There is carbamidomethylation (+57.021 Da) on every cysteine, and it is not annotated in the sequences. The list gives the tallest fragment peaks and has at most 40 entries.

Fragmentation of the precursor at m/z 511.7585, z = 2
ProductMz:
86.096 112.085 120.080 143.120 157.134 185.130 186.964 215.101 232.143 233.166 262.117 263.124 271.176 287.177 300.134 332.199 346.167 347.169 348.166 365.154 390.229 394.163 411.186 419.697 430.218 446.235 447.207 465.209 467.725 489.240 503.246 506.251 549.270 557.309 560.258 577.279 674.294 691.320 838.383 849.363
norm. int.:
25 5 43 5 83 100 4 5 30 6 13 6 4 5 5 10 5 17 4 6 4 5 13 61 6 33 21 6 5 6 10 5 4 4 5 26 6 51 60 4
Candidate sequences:
- ALFNMVDGR, 0.99
PTMs: none
Monoisotopic mass: 1021.5015 Da
Backbone bonds with an ion: 6 of 8
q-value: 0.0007
From protein: 5'-nucleotidase, cytosolic IB (NT5C1B, F7AJ59)
Position in protein: 311-319
Species: Equus caballus
Observed mass: 1021.502 Da
What each peak is: 232.143 is y2; 347.169 is y3; 691.320 is y6; 346.167 is y6++; 838.383 is y7; 419.697 is y7++; 185.130 is b2; 332.199 is b3; 446.235 is b4; 577.279 is b5; 674.294 is y6-NH3; 411.186 is y7-NH3++; 467.725 is y8-NH3++; 560.258 is b5-NH3; 157.134 is a2; 503.246 is precursor-NH3++; 86.096 is imm(L/I); 120.080 is imm(F)

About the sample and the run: In terms of species, the sample is from Equus caballus. Digest: trypsin. These are CID spectra.